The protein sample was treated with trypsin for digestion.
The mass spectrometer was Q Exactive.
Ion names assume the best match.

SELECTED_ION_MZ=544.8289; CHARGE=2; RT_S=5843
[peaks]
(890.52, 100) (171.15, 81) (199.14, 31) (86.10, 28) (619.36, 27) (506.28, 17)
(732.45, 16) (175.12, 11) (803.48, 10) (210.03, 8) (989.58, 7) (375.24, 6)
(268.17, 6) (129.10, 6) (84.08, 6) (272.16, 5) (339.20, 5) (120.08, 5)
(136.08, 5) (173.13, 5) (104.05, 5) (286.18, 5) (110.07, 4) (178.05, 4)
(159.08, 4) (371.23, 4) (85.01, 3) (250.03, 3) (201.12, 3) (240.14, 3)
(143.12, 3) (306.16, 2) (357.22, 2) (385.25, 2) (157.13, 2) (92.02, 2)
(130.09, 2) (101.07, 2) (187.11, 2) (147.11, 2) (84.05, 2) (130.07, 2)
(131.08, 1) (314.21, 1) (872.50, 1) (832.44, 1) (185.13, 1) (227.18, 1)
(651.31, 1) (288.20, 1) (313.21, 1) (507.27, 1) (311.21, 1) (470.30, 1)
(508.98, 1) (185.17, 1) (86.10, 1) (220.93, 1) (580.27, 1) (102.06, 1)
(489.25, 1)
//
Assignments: y_1 = 175.12, y_2 = 288.20, y_3 = 375.24, y_4 = 506.28, y_5 = 619.36, y_6 = 732.45, y_7 = 803.48, y_8 = 890.52, y_9 = 989.58, b_2 = 199.14, b_3 = 286.18, b_4 = 357.22, b_5 = 470.30, y_4-NH3 = 489.25, y_8-H2O = 872.50, b_3-H2O = 268.17, b_4-H2O = 339.20, a_2 = 171.15, internal SA-CO = 131.08, internal AL-CO = 157.13, internal SA = 159.08, internal SL-CO = 173.13, internal AL = 185.13, internal VS = 187.11, internal SL = 201.12, internal LL = 227.18, internal SAL = 272.16, internal VSAL = 371.23, internal SALL = 385.25, L/I immonium = 86.10, M immonium = 104.05
Hits:
1. VVSALLMSLR | 99%
Modifications: none
Elemental formula: C48H89N13O13S
Calculated mass: 1087.6424 Da
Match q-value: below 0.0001